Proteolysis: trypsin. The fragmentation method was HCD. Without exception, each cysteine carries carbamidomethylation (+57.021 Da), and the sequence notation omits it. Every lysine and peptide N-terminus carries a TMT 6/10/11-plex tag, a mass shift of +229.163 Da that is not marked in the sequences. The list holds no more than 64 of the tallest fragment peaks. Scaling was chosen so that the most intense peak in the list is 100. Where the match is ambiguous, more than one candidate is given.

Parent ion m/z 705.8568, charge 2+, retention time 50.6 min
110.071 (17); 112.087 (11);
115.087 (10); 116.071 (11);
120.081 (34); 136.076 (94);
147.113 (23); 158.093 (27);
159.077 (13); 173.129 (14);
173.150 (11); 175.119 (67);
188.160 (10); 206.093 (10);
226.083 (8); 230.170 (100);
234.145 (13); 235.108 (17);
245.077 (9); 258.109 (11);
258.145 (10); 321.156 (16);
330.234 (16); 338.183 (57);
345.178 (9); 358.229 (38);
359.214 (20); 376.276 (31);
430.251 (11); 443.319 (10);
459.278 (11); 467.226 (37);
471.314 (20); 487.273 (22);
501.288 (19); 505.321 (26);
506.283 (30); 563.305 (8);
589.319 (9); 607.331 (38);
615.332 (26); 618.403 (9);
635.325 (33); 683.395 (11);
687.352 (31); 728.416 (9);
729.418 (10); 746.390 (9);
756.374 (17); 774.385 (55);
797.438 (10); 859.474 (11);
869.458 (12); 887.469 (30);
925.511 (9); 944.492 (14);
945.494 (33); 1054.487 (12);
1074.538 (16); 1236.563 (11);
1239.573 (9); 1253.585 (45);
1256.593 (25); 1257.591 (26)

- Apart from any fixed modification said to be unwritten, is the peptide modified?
  None to report.

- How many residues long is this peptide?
  Length: 9 residues.

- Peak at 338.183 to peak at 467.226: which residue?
  The distance between the peaks is 129.043, which fits the residue mass of glutamate (E), 129.043.

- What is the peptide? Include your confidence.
  QEQLTDEYR
Confidence in the match: 0.99

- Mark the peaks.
  112.087 [Imm-R-NH3] | 136.076 [Imm-Y] | 158.093 [y1-NH3+] | 175.119 [y1+] | 230.170 [whole tag] | 321.156 [y2-NH3+] | 330.234 [a1+] | 338.183 [y2+] | 358.229 [b1+] | 459.278 [a2+] | 467.226 [y3+] | 487.273 [b2+] | 615.332 [b3+] | 728.416 [b4+] | 944.492 [b6+]